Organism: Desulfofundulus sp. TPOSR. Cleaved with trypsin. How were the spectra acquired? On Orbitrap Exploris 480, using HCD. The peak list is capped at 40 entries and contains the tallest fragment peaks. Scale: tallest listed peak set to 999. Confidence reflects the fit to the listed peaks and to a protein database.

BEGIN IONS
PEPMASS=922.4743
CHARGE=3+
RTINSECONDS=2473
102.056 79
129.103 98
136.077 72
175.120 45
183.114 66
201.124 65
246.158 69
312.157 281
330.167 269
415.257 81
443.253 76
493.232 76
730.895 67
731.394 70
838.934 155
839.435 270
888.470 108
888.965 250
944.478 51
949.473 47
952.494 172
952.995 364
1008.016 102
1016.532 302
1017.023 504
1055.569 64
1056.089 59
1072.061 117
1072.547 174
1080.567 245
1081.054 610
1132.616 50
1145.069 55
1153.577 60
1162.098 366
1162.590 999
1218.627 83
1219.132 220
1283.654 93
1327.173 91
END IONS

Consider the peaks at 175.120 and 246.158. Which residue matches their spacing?
They sit 71.038 apart, and that matches alanine (A) (residue mass 71.037).

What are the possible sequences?
LSEIYQQQVSELERISGLTSEEAR (confidence 99%)

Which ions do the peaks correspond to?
[(175.120, "y1"), (246.158, "y2"), (949.473, "y9"), (1218.627, "y11"), (730.895, "y13++"), (838.934, "y15++"), (888.470, "y16++"), (1016.532, "y18++"), (1080.567, "y19++"), (1162.098, "y20++"), (201.124, "b2"), (330.167, "b3"), (443.253, "b4"), (952.494, "b16++"), (1008.016, "y18-NH3++"), (1072.061, "y19-NH3++"), (1153.577, "y20-NH3++"), (183.114, "b2-H2O"), (312.157, "b3-H2O"), (1072.547, "b9-NH3"), (415.257, "a4"), (493.232, "int. SEIY"), (102.056, "imm E"), (136.077, "imm Y"), (731.394, "y13++ iso1"), (839.435, "y15++ iso1"), (952.995, "b16++ iso1"), (1162.590, "y20++ iso1")]

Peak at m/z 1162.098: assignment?
Peak at m/z 1162.098, assigned y20++: the last 20 residues (YQQQVSELERISGLTSEEAR), charge 2+.